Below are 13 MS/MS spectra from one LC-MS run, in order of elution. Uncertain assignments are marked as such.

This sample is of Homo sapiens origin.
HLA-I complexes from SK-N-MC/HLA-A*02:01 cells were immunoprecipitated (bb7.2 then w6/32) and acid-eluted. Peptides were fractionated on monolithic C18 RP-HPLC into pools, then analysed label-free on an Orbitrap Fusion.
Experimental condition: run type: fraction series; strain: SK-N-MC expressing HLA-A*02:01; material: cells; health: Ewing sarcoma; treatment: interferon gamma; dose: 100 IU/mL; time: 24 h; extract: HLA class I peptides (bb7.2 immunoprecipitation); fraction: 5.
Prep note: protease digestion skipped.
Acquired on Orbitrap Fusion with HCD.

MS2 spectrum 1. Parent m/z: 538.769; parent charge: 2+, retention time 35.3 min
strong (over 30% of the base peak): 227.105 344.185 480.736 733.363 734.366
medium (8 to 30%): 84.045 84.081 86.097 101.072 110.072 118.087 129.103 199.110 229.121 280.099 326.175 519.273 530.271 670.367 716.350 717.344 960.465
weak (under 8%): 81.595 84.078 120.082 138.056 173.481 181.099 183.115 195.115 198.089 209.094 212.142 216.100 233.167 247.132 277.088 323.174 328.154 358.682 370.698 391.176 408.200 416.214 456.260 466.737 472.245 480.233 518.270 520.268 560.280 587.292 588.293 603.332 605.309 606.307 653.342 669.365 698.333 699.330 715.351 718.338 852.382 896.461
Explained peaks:
imm E-H2O	84.045
imm K-NH3	84.081
imm L/I	86.097
imm Q	101.072
y1	118.087
b2-CH4SO	212.142
y2-H2O	229.121
y2	247.132
y3-H2O	326.175
y3	344.185
y4	472.245
b8++	480.233
b4	518.270
b5-H2O	587.292
b5	605.309
b6-CH4SO	669.365
b6-H2O	715.351
b6	733.363
Putative IDs: {"KM(ox)ELSQPEV": 0.99}
Modifications: oxidation on M2 | From protein: Protein mono-ADP-ribosyltransferase PARP4 (PARP4, Q9UKK3) | Precursor neutral mass: 1075.523 Da

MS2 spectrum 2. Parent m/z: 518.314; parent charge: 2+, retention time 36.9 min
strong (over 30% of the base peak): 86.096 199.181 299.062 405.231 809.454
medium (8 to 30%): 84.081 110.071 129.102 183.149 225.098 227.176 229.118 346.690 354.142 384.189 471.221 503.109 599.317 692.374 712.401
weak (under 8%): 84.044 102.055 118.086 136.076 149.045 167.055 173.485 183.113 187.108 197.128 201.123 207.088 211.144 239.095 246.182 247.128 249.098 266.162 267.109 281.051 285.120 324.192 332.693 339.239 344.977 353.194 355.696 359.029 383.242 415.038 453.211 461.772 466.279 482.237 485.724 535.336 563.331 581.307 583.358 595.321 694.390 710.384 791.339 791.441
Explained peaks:
imm E-H2O	84.044
imm K-NH3	84.081
imm L/I	86.096
imm E	102.055
imm H	110.071
y1	118.086
internal-LP-CO	183.149
a2	199.181
internal-SH-H2O	207.088
internal-LP	211.144
internal-SH	225.098
b2	227.176
y2-H2O	229.118
y2	247.128
internal-HE-H2O	249.098
internal-HE	267.109
internal-PIK	339.239
internal-KSH	353.194
internal-SHE	354.142
y3	384.189
y7++	405.231
y4-H2O	453.211
y8++	461.772
internal-IKSH	466.279
y4	471.221
internal-KSHE	482.237
internal-PIKSH	563.331
y5-H2O	581.307
y5	599.317
internal-PIKSHE	692.374
y6-H2O	694.390
y6	712.401
y7-H2O	791.441
y7	809.454
Putative IDs: {"ILPIKSHEV": 0.99}
Modifications: none | From protein: Cerberus (CER1, O95813) | Precursor neutral mass: 1034.613 Da

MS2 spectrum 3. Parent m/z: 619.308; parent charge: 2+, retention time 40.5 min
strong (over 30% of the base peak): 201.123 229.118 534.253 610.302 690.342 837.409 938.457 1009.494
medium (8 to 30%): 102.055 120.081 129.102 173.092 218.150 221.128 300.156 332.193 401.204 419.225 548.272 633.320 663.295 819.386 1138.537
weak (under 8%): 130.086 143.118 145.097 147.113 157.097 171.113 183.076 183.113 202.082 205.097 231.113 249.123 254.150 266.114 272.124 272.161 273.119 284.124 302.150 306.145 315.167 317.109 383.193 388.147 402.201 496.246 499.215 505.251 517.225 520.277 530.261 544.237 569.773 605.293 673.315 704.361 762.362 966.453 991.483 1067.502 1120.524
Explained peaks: -
Putative IDs: no reliable match
Precursor neutral mass: 1236.601 Da

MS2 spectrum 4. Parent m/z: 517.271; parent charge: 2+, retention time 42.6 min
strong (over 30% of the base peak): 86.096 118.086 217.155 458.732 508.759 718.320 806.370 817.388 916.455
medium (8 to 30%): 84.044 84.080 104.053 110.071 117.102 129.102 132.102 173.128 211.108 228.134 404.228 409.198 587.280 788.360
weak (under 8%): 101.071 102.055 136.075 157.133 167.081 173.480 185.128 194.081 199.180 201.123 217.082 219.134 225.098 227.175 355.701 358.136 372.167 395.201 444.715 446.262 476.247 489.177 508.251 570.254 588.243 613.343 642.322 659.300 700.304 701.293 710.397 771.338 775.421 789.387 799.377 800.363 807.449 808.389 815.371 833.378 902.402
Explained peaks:
imm Q-NH3	84.044
imm K-NH3	84.080
imm Q	101.071
imm M	104.053
y1	118.086
y2	217.155
internal-NDQ	358.136
b7++	409.198
b8++	458.732
internal-NDQM	489.177
precursor-NH3++	508.759
b5-NH3	570.254
b5	587.280
b6-H2O	700.304
b6-NH3	701.293
b6	718.320
b7-H2O	799.377
b7-NH3	800.363
b7	817.388
b8	916.455
Putative IDs: {"KTNDQMVVV": 0.98}
Modifications: none | From protein: 26S proteasome non-ATPase regulatory subunit 7 (PSMD7, P51665) | Precursor neutral mass: 1032.527 Da

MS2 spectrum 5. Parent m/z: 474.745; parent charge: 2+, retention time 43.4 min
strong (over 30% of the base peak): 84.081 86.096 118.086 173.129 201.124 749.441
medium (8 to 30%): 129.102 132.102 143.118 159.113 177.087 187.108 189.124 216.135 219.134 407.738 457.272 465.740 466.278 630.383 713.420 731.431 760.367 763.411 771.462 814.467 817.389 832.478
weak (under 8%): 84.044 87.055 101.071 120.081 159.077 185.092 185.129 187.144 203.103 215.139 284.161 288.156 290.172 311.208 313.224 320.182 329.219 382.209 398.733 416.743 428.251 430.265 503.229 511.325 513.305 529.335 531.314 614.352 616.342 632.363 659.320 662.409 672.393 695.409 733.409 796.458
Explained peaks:
imm Q-NH3	84.044
imm K-NH3	84.081
imm L/I	86.096
imm Q	101.071
y1	132.102
y2	189.124
y3	290.172
b3	313.224
b4	428.251
precursor-H2O++	465.740
y5-H2O	503.229
b6	659.320
b7	760.367
b8	817.389
Putative IDs: {"KLADQCTGL": 0.99}
Modifications: none | Precursor neutral mass: 947.475 Da
Probable co-eluting peptide: SLSKITTTV (2+), giving y1 118.086, b2 201.124, y2 219.134, b3 288.156, y3 320.182, b5 529.335, b6 630.383, y6 662.409, b7 731.431, y7 749.441, b8 832.478

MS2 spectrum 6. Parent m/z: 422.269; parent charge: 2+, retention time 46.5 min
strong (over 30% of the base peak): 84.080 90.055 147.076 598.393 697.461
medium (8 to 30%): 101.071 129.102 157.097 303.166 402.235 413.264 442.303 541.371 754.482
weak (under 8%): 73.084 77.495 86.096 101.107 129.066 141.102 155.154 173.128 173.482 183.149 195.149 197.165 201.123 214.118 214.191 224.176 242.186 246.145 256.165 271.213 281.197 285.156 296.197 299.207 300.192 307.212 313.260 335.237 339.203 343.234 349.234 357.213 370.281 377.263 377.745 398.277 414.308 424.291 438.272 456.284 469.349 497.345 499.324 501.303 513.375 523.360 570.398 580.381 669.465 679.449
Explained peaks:
imm K-NH3	84.080
imm L/I	86.096
y1	90.055
a1	101.107
y2-H2O	129.066
internal-VG-CO	129.102
y2	147.076
internal-VG	157.097
internal-TV-CO	173.128
internal-TV	201.123
internal-GVG	214.118
a2	214.191
b2-H2O	224.176
b2	242.186
y3	246.145
internal-VVG	256.165
y4-H2O	285.156
internal-TVV	300.192
y4	303.166
b3	343.234
b7++	349.234
internal-TVVG	357.213
b8++	377.745
y5	402.235
precursor-H2O++	413.264
a4	414.308
b4-H2O	424.291
b4	442.303
y6	501.303
a5	513.375
b5-H2O	523.360
b5	541.371
a6	570.398
b6-H2O	580.381
b6	598.393
a7	669.465
b7-H2O	679.449
b7	697.461
b8	754.482
Putative IDs: {"KITVVGVGA": 0.99}
Modifications: none | From protein: L-lactate dehydrogenase A chain (LDHA, P00338) | Precursor neutral mass: 842.523 Da

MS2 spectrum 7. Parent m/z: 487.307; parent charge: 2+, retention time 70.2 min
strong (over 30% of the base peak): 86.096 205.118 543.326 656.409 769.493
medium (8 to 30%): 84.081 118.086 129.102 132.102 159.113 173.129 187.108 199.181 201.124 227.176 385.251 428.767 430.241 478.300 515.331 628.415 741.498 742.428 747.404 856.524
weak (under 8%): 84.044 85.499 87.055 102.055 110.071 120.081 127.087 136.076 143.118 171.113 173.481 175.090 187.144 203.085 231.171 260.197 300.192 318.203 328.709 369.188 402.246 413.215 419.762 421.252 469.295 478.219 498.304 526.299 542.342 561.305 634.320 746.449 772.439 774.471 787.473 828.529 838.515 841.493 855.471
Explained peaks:
imm L/I	86.096
y1	118.086
internal-LS-CO	173.129
y2-H2O	187.108
internal-LL-CO	199.181
internal-LS	201.124
y2	205.118
internal-LL	227.176
y3-H2O	300.192
y3	318.203
b6++	328.709
b7++	385.251
a4	402.246
b4-NH3	413.215
b8-H2O++	419.762
b8++	428.767
b4	430.241
precursor-H2O++	478.300
a5	515.331
b5-NH3	526.299
b5	543.326
a6	628.415
b6	656.409
a7	741.498
b7	769.493
a8	828.529
b8-H2O	838.515
b8	856.524
Putative IDs: {"RTTALLLSV": 0.98}
Modifications: none | From protein: Transmembrane protein 98 (TMEM98, Q9Y2Y6) | Precursor neutral mass: 972.599 Da

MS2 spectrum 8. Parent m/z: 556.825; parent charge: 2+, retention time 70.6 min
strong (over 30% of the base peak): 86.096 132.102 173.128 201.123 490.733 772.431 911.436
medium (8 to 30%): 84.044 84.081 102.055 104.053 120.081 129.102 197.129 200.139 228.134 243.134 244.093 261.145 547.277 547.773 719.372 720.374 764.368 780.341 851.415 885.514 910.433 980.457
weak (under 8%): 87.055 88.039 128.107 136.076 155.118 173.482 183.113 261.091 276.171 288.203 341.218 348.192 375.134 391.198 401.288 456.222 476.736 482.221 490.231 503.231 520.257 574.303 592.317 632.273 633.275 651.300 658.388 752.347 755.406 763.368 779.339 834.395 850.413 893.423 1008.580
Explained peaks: -
Putative IDs: no peptide assigned
Precursor neutral mass: 1111.635 Da
Several fragments fit a peptide of similar m/z: SLFKDQMEL (2+), giving y1 132.102, b2 201.123, y2 261.145, b3 348.192, b6 719.372, y6 763.368, b7 850.413, y7 910.433

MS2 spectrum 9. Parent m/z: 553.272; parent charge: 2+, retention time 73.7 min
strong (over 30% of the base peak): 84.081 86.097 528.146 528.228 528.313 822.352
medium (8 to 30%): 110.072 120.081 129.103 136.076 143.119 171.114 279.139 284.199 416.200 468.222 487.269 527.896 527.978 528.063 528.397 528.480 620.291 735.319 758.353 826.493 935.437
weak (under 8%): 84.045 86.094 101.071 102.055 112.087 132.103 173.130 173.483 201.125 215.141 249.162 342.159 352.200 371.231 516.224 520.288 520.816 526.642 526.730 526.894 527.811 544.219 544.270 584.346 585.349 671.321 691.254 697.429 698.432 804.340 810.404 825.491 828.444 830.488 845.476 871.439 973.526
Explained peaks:
imm L/I	86.097
imm H	110.072
imm F	120.081
y1	132.103
a2	143.119
b2	171.114
internal-IS-CO	173.130
internal-IS	201.125
y2-CH4SO	215.141
y2	279.139
b3	284.199
internal-GFH	342.159
y3-CH4SO	352.200
b4	371.231
y3	416.200
y8++	468.222
precursor-H2O++	544.270
y5	620.291
y6-CH4SO	671.321
y6	735.319
y7-CH4SO	758.353
y7-H2O	804.340
y7	822.352
y8-CH4SO	871.439
y8	935.437
Putative IDs: {"GLISDGFHM(ox)L": 0.99}
Modifications: oxidation on M9 | From protein: Proton-coupled zinc antiporter SLC30A5 (SLC30A5, Q8TAD4) | Precursor neutral mass: 1104.529 Da
Probable co-eluting peptide: KIQDVLQM(ox)L (2+), giving y4 520.288, b5 584.346, b6 697.429, b7 825.491

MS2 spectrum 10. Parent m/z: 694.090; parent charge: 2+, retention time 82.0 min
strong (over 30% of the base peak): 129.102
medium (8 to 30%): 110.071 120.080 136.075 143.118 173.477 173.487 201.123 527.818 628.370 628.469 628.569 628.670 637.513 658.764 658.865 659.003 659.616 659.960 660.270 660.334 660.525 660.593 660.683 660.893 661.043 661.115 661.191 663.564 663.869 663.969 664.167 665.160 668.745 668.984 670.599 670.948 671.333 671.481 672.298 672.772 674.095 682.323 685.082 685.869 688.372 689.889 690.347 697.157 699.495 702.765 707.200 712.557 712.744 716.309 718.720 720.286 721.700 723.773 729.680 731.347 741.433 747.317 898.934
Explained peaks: -
Putative IDs: unassigned
Precursor neutral mass: 1386.165 Da

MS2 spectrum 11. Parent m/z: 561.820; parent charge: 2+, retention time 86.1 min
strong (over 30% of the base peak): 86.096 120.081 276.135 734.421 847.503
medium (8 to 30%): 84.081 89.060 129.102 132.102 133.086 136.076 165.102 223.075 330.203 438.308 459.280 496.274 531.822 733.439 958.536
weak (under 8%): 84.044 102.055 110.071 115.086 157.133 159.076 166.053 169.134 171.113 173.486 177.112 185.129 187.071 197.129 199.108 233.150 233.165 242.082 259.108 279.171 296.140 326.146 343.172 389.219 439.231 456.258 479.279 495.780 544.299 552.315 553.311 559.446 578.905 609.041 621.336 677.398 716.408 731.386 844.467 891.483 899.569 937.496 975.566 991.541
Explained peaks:
imm E-H2O	84.044
imm L/I	86.096
imm E	102.055
imm F	120.081
y1	132.102
internal-GE-CO	159.076
internal-IG	171.113
internal-GE	187.071
b2-NH3	259.108
b2	276.135
y2	279.171
y5-H2O++	330.203
internal-GER	343.172
b3	389.219
internal-IGER	456.258
y8-H2O++	479.279
b8++	496.274
precursor-NH3++	553.311
y5	677.398
y6-H2O	716.408
b6	731.386
y6	734.421
b7	844.467
y7	847.503
y8-NH3	958.536
y8	975.566
b8	991.541
Putative IDs: {"FQIGERIFL": 0.99}
Modifications: none | From protein: Thrombospondin-type laminin G domain and EAR repeat-containing protein (TSPEAR, Q8WU66) | Precursor neutral mass: 1121.625 Da

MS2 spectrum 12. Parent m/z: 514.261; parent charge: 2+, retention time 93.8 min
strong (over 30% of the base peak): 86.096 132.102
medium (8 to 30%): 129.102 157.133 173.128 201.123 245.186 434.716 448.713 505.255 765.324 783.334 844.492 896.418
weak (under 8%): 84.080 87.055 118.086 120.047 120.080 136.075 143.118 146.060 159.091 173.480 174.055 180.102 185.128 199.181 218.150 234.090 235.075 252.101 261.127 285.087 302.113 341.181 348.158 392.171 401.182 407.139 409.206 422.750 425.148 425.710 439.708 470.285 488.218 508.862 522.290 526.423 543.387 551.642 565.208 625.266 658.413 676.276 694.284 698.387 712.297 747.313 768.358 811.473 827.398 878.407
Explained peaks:
imm L/I	86.096
imm N	87.055
y1	132.102
imm Y	136.075
a2	157.133
internal-LS-CO	173.128
b2	185.128
internal-LS	201.123
internal-SM(ox)	235.075
y2	245.186
internal-LSM(ox)	348.158
b4-H2O	401.182
b5-H2O	488.218
precursor-H2O++	505.255
y4	522.290
b7-H2O	765.324
b7	783.334
b8-H2O	878.407
b8	896.418
Putative IDs: {"ALSM(ox)SYNLL": 0.80}
Precursor neutral mass: 1026.507 Da

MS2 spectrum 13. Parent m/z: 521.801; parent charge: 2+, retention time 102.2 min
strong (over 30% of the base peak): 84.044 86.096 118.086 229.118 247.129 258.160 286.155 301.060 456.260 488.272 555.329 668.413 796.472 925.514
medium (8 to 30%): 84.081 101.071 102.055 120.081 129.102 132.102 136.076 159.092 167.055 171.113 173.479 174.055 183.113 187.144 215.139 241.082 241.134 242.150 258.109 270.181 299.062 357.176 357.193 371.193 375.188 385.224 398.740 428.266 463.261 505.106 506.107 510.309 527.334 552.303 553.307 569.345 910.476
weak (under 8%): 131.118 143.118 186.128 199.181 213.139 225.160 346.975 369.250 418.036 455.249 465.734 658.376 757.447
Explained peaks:
imm E-H2O	84.044
imm L/I	86.096
imm Q	101.071
imm E	102.055
y1	118.086
internal-VA-CO	143.118
imm W	159.092
internal-VA	171.113
y2-H2O	229.118
internal-LQ	242.150
y2	247.129
internal-QE	258.109
a2	258.160
internal-VVA	270.181
b2	286.155
y3-H2O	357.176
internal-VVAV	369.250
internal-LQE	371.193
y3	375.188
b3	385.224
a4	428.266
b4	456.260
y4	488.272
a5	527.334
b5	555.329
y6	658.376
b6	668.413
y7	757.447
b7	796.472
b8	925.514
Putative IDs: {"WVVAVLQEV": 0.98}
Modifications: none | From protein: Dynactin subunit 1 (DCTN1, Q14203) | Precursor neutral mass: 1041.587 Da